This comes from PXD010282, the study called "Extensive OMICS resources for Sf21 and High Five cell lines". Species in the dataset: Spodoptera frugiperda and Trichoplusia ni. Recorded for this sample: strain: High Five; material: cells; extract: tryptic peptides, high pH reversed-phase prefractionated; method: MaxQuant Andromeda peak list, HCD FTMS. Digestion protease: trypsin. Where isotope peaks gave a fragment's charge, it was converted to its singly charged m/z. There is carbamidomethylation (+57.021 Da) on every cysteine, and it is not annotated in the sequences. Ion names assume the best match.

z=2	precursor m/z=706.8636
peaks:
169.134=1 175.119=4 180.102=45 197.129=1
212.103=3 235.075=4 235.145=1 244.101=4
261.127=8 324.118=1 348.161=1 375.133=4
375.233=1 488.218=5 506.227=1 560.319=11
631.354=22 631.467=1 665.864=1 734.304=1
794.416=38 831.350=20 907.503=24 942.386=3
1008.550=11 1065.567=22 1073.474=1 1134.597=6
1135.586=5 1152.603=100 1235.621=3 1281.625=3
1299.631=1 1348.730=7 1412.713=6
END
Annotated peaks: 175.12 y1 +R, 375.23 y3 +TV, 560.32 y5 +GQ, 631.35 y6 +A, 794.42 y7 +Y, 907.50 y8 +L, 1008.55 y9 +T, 1065.57 y10 +G, 1152.60 y11 +S, 1299.63 y12 +M[+15.9949], 261.13 b2 +IM[+15.9949], 348.16 b3 +S, 506.23 b5 +GT, 1134.60 y11-H2O, 1135.59 y11-NH3, 1281.63 y12-H2O, 197.13 b2-CH4SO, 488.22 b5-H2O, 1412.71 parent, 235.08 internal-M[+15.9949]S
Hits:
* IM[+15.9949]SGTLYAGQTVR - 99%
Elemental formula: C60H101N17O20S
Intensity explained: 74%
Backbone bonds with an ion: 10 of 12
Precursor neutral mass: 1411.713 Da
Order taken from the database: G9-Q10, T11-V12